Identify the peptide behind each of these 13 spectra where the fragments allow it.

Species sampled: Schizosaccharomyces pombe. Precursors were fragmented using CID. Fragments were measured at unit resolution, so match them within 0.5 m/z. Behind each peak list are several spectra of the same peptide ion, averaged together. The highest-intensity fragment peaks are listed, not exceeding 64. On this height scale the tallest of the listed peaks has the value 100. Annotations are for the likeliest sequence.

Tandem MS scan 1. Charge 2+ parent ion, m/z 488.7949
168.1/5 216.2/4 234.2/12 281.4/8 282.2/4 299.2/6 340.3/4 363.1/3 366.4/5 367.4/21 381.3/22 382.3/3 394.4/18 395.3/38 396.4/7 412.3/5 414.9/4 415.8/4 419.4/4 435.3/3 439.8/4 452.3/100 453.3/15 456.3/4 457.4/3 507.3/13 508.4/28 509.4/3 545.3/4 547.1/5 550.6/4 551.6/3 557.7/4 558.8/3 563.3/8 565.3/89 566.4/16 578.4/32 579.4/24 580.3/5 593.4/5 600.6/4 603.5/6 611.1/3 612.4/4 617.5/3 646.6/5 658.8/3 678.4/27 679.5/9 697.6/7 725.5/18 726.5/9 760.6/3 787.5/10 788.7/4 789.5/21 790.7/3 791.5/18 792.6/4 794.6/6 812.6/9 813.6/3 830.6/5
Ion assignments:
- y2, 234.2
- y3, 381.3
- y4, 452.3
- y5, 565.3
- y6, 678.4
- y7, 791.5
- b3, 299.2
- b4, 412.3
- y2-H2O, 216.2
- y4-NH3, 435.3
- b2-H2O, 168.1
- b4-NH3, 395.3
- b5-H2O, 507.3
- b5-NH3, 508.4
- b6-H2O, 578.4
- b7-H2O, 725.5
- y3 iso1, 382.3
- y4 iso1, 453.3
- b5-NH3 iso1, 509.4
- y5 iso1, 566.4
- y6 iso1, 679.5
- b7-H2O iso1, 726.5
- y7 iso1, 792.6
ID: QGLLLAFSK
Estimated confidence: confident, 99%
Mods: none
Backbone bonds with an ion: 6 of 8
From protein: Protein csx2 (csx2, Q9UUE2)

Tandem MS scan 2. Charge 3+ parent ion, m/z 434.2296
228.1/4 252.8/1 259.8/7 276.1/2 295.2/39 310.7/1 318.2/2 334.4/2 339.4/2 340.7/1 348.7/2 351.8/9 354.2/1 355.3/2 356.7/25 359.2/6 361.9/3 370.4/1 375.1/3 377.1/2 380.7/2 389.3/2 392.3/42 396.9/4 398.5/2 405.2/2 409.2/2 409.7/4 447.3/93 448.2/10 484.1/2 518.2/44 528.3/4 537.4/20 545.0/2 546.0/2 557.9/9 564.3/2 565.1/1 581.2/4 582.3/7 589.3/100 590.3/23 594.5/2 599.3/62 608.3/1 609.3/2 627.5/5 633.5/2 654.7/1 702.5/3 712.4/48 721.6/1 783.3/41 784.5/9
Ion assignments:
- y2, 276.1
- y4, 447.3
- y5, 518.2
- y5²⁺, 259.8
- y6, 589.3
- y6²⁺, 295.2
- y7, 702.5
- y7²⁺, 351.8
- y10²⁺, 537.4
- b2, 228.1
- b5, 599.3
- b6, 712.4
- b6²⁺, 356.7
- b7, 783.3
- b7²⁺, 392.3
- y10-H2O²⁺, 528.3
- b5-H2O, 581.2
- b5-NH3, 582.3
- y4 iso1, 448.2
- y6 iso1, 590.3
ID: NIEELIAAGNEK
Estimated confidence: confident, 99%
Mods: none
Backbone bonds with an ion: 6 of 11
From protein: Large ribosomal subunit protein P2B (rpp202, P17478)

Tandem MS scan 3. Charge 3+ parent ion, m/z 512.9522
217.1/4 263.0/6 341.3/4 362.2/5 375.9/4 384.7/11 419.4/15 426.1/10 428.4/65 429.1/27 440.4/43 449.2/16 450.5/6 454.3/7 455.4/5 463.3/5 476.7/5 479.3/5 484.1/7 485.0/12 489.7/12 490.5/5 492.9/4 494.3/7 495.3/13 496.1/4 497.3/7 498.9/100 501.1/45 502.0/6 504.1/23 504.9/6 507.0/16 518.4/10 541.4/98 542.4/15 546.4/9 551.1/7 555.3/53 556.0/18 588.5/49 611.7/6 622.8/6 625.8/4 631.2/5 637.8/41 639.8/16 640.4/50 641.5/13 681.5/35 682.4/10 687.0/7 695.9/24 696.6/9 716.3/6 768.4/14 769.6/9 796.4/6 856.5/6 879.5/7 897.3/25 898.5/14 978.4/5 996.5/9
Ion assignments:
- y4, 428.4
- y5, 541.4
- y6, 640.4
- y8, 856.5
- y8²⁺, 429.1
- b3, 419.4
- b4, 518.4
- b5, 681.5
- b5²⁺, 341.3
- b6, 768.4
- b6²⁺, 384.7
- b7, 897.3
- b7²⁺, 449.2
- b8, 996.5
- b8²⁺, 498.9
- b9²⁺, 555.3
- b11²⁺, 639.8
- b12²⁺, 695.9
- b7-H2O, 879.5
- b7-H2O²⁺, 440.4
- b8-H2O²⁺, 489.7
- b9-H2O²⁺, 546.4
- prec-H2O³⁺, 507.0
- y5 iso1, 542.4
- y6 iso1, 641.5
- b5 iso1, 682.4
ID: RFDVYSEVLPALK
Estimated confidence: confident, 99%
Mods: none
Backbone bonds with an ion: 9 of 12
From protein: Hydrolase C26A3.11 (SPAC26A3.11, Q10166)

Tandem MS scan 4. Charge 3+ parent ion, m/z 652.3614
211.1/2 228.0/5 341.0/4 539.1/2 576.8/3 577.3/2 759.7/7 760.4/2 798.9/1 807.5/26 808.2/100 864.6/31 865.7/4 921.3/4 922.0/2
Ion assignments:
- y14²⁺, 759.7
- y15²⁺, 808.2
- y16²⁺, 864.6
- y16³⁺, 576.8
- y17²⁺, 921.3
- b2, 228.0
ID: LNIPEIVESVSDSKPSLK
Estimated confidence: tentative, 60%

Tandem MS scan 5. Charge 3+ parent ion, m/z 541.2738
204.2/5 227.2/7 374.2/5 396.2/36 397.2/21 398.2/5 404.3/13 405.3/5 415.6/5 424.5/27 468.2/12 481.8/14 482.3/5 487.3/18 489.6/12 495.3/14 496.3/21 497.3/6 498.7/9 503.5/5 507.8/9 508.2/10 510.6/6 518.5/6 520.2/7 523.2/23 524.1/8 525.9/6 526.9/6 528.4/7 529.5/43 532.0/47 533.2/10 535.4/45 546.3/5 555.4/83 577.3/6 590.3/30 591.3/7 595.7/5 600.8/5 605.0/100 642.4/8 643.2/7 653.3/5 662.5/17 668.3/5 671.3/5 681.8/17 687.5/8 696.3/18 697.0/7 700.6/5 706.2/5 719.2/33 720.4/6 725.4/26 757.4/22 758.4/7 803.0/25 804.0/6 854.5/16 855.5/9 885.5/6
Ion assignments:
- y2, 204.2
- y4, 404.3
- y6, 590.3
- y8²⁺, 424.5
- y9²⁺, 481.8
- y10²⁺, 555.4
- y11²⁺, 605.0
- y12²⁺, 662.5
- y14³⁺, 498.7
- b4-H2O, 396.2
- b5-H2O, 495.3
- b5-NH3, 496.3
- b6-H2O, 642.4
- b7-H2O, 757.4
- b9-H2O²⁺, 507.8
- y7 or y13²⁺, 719.2
- prec-H2O³⁺, 535.4
- y4 iso1, 405.3
- b5-NH3 iso1, 497.3
- y6 iso1, 591.3
- b7-H2O iso1, 758.4
ID: QGIDVFDKEGESLGK
Estimated confidence: confident, 99%
Mods: none
Backbone bonds with an ion: 9 of 14
From protein: Sideroflexin fsf1 (fsf1, O13793)

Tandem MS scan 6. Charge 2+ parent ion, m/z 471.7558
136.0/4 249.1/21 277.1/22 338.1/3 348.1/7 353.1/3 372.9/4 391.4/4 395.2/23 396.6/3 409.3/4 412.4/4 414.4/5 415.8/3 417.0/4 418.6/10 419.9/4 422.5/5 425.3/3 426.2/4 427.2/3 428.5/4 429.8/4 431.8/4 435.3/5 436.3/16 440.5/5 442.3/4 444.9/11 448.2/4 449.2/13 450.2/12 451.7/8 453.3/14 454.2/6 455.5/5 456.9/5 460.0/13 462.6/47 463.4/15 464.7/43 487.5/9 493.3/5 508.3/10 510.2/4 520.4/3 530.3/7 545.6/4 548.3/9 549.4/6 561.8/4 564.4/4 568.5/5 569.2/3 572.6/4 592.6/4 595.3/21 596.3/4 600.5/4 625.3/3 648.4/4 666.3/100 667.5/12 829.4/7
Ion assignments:
- y2, 338.1
- y3, 395.2
- y4, 508.3
- y5, 595.3
- y6, 666.3
- y7, 829.4
- b2, 277.1
- b3, 348.1
- b4, 435.3
- b5, 548.3
- y6-H2O, 648.4
- b5-H2O, 530.3
- a2, 249.1
- prec-H2O²⁺, 462.6
- imm Y, 136.0
- y5 iso1, 596.3
ID: IYASLGYR
Estimated confidence: confident, 99%
Mods: none
Backbone bonds with an ion: 6 of 7
From protein: tRNA (guanine(37)-N(1))-methyltransferase (trm5, Q8TFG7)

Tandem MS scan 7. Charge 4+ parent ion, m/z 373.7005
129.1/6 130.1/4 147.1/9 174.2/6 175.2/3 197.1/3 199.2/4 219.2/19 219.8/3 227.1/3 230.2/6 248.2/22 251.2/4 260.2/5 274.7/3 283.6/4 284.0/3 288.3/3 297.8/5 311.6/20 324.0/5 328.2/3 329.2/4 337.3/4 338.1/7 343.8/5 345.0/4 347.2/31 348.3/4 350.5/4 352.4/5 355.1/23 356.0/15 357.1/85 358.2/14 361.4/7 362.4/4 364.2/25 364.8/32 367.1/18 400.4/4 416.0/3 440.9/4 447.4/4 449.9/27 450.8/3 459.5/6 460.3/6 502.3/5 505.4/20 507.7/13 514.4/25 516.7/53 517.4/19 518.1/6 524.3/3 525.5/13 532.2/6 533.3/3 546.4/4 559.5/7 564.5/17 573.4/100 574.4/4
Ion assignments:
- y1, 147.1
- y2, 248.2
- y3, 347.2
- y8²⁺, 449.9
- y9²⁺, 514.4
- b2, 251.2
- b9²⁺, 516.7
- b10²⁺, 573.4
- y9-H2O²⁺, 505.4
- b9-H2O²⁺, 507.7
- b10-H2O²⁺, 564.5
ID: LHTLEGHEDIVTK
Estimated confidence: confident, 99%
Mods: none
Backbone bonds with an ion: 7 of 12
From protein: RbAp48-related WD40 repeat-containing protein prw1 (prw1, O14021)

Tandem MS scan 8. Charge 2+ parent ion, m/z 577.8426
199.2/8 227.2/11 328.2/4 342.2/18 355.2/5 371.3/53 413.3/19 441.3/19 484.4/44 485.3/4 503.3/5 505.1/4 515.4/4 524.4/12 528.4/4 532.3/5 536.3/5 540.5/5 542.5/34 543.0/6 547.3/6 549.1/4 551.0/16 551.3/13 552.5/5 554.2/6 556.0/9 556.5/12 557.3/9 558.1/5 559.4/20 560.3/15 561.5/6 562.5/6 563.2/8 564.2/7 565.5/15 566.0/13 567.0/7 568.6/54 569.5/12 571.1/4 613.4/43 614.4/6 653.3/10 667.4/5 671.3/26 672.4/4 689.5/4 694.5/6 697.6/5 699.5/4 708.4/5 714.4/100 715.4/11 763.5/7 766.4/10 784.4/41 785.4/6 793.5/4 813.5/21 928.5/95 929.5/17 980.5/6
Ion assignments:
- y3, 371.3
- y4, 484.4
- y5, 613.4
- y6, 714.4
- y7, 813.5
- y8, 928.5
- b2, 227.2
- b3, 342.2
- b4, 441.3
- b5, 542.5
- b6, 671.3
- b7, 784.4
- b9, 980.5
- b5-H2O, 524.4
- b6-H2O, 653.3
- b7-H2O, 766.4
- a2, 199.2
- a4, 413.3
- prec-H2O²⁺, 568.6
- y4 iso1, 485.3
- y5 iso1, 614.4
- b6 iso1, 672.4
- y6 iso1, 715.4
- b7 iso1, 785.4
- y8 iso1, 929.5
ID: LLDVTELPVR
Estimated confidence: confident, 99%
Mods: none
Backbone bonds with an ion: 7 of 9
From protein: Probable ADP-ribosylation factor-binding protein C25H2.16c (SPBC25H2.16c, P87157)

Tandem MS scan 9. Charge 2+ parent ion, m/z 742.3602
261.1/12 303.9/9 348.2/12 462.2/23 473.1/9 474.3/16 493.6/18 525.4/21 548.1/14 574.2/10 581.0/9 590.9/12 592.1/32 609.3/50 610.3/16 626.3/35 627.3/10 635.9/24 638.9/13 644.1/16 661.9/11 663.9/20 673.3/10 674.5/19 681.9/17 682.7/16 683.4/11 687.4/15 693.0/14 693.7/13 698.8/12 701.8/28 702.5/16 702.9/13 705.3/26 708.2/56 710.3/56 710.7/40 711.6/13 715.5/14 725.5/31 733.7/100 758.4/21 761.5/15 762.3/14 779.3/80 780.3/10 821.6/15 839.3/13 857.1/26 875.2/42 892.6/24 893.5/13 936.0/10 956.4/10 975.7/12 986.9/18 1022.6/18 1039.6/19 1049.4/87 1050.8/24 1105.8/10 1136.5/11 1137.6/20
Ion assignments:
- y2, 261.1
- y3, 348.2
- y5, 462.2
- y6, 609.3
- y7, 708.2
- y8, 779.3
- y9, 892.6
- y10, 1039.6
- b5, 592.1
- b6, 705.3
- b8, 875.2
- b11, 1136.5
- b5-H2O, 574.2
- b6-H2O, 687.4
- b7-H2O, 758.4
- prec-H2O²⁺, 733.7
- y6 iso1, 610.3
- y8 iso1, 780.3
- y9 iso1, 893.5
ID: LTTEM(ox)IAVM(ox)GGSNK
Estimated confidence: confident, 99%
Mods: oxidation on M5 and oxidation on M9
Backbone bonds with an ion: 8 of 13
From protein: Phosphatidylinositol 4-kinase stt4 (stt4, Q9USR3)

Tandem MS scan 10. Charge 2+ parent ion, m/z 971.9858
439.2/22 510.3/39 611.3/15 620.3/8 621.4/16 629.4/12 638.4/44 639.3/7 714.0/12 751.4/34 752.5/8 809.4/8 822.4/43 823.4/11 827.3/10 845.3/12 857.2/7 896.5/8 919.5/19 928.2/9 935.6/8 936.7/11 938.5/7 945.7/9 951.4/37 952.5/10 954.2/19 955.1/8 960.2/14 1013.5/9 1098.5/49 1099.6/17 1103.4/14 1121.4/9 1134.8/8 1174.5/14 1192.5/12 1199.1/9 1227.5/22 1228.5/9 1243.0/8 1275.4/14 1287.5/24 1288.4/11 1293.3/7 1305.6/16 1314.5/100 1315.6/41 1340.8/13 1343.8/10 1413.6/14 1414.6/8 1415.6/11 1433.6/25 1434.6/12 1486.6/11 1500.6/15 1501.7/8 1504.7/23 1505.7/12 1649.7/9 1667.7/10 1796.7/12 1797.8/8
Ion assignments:
- y3, 439.2
- y4, 510.3
- y5, 638.4
- y6, 751.4
- y7, 822.4
- y8, 951.4
- y9, 1098.5
- y10, 1227.5
- y11, 1314.5
- y12, 1413.6
- y13, 1500.6
- b6, 629.4
- b8, 845.3
- b10, 1121.4
- b11, 1192.5
- b12, 1305.6
- b13, 1433.6
- b14, 1504.7
- b15, 1667.7
- b16, 1796.7
- y5-H2O, 620.3
- b6-H2O, 611.3
- b8-H2O, 827.3
- b10-H2O, 1103.4
- b11-H2O, 1174.5
- b12-H2O, 1287.5
- b13-H2O, 1415.6
- b14-H2O, 1486.6
- b15-H2O, 1649.7
- y5 iso1, 639.3
- y6 iso1, 752.5
- y7 iso1, 823.4
- y8 iso1, 952.5
- y9 iso1, 1099.6
- y10 iso1, 1228.5
- b12-H2O iso1, 1288.4
- y11 iso1, 1315.6
- y12 iso1, 1414.6
- b13 iso1, 1434.6
- y13 iso1, 1501.7
- b14 iso1, 1505.7
- b16 iso1, 1797.8
ID: LDITSVSEFEALQAYEK
Estimated confidence: confident, 99%
Mods: none
Backbone bonds with an ion: 13 of 16
From protein: T-complex protein 1 subunit epsilon (cct5, Q9UTM4)

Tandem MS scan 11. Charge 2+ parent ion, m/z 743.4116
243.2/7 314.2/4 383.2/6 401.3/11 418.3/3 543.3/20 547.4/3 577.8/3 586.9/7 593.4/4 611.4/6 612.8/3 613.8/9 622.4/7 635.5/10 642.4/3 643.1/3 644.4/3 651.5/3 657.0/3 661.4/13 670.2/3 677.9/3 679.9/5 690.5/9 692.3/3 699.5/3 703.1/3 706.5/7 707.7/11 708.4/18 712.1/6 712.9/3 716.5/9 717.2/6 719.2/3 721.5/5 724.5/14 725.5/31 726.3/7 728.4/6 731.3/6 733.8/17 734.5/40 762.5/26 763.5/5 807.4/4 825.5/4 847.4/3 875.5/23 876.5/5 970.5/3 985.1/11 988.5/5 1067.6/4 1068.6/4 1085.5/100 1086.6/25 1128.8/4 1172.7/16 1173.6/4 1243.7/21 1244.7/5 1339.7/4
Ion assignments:
- y4, 418.3
- y5, 547.4
- y6, 661.4
- y7, 762.5
- y8, 875.5
- y10, 1085.5
- y10²⁺, 543.3
- y11, 1172.7
- y11²⁺, 586.9
- y12, 1243.7
- y12²⁺, 622.4
- b3, 314.2
- b6, 611.4
- b7, 724.5
- b8, 825.5
- b13, 1339.7
- y6-NH3, 644.4
- y10-H2O, 1067.6
- b4-H2O, 383.2
- b6-H2O, 593.4
- b7-H2O, 706.5
- b4 or y4-NH3, 401.3
- prec-H2O²⁺, 734.5
- y7 iso1, 763.5
- y8 iso1, 876.5
- y10 iso1, 1086.6
- y11 iso1, 1173.6
- y12 iso1, 1244.7
ID: LEASPILTNEGTIK
Estimated confidence: confident, 99%
Mods: none
Backbone bonds with an ion: 9 of 13
From protein: Queuine tRNA-ribosyltransferase accessory subunit 2 (qtr2, O14096)

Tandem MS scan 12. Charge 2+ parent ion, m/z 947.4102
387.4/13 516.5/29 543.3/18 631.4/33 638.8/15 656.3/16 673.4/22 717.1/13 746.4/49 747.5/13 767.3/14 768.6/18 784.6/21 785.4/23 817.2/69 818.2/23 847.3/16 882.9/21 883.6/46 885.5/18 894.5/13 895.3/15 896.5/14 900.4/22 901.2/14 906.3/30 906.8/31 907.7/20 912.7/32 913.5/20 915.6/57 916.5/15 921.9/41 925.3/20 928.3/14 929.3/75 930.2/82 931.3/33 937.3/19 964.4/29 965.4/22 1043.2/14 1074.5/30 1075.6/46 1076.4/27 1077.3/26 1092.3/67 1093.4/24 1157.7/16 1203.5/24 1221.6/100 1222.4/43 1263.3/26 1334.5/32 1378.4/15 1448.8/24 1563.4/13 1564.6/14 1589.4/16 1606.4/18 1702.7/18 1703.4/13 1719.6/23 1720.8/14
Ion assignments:
- y3, 387.4
- y5, 631.4
- y6, 746.4
- y7, 817.2
- y8, 964.4
- y9, 1092.3
- y10, 1221.6
- y11, 1334.5
- y12, 1448.8
- y13, 1563.4
- b6, 673.4
- b8, 930.2
- b11, 1263.3
- b12, 1378.4
- b14, 1606.4
- b15, 1719.6
- y10-H2O, 1203.5
- b6-NH3, 656.3
- b7-NH3, 785.4
- b14-NH3, 1589.4
- b15-NH3, 1702.7
- y6 iso1, 747.5
- y7 iso1, 818.2
- b8 iso1, 931.3
- y8 iso1, 965.4
- y9 iso1, 1093.4
- y10 iso1, 1222.4
- y13 iso1, 1564.6
ID: SNEDNLEQM(ox)ADDEVLR
Estimated confidence: confident, 99%
Mods: oxidation on M9
Backbone bonds with an ion: 13 of 15
From protein: Transcription factor iws1 (iws1, O42964)

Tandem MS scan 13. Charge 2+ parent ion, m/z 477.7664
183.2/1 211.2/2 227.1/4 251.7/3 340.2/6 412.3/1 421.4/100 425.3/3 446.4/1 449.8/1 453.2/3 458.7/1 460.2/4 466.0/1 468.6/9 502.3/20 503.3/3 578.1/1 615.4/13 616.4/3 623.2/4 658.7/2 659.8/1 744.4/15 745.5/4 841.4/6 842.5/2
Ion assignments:
- y4, 502.3
- y4²⁺, 251.7
- y5, 615.4
- y6, 744.4
- y7, 841.4
- y7²⁺, 421.4
- b2, 211.2
- b3, 340.2
- b4, 453.2
- a2, 183.2
- a4, 425.3
- prec-H2O²⁺, 468.6
- y4 iso1, 503.3
- y5 iso1, 616.4
- y6 iso1, 745.5
- y7 iso1, 842.5
ID: IPELPTER
Estimated confidence: confident, 99%
Mods: none
Backbone bonds with an ion: 4 of 7
From protein: Protein pim1 (pim1, P28745)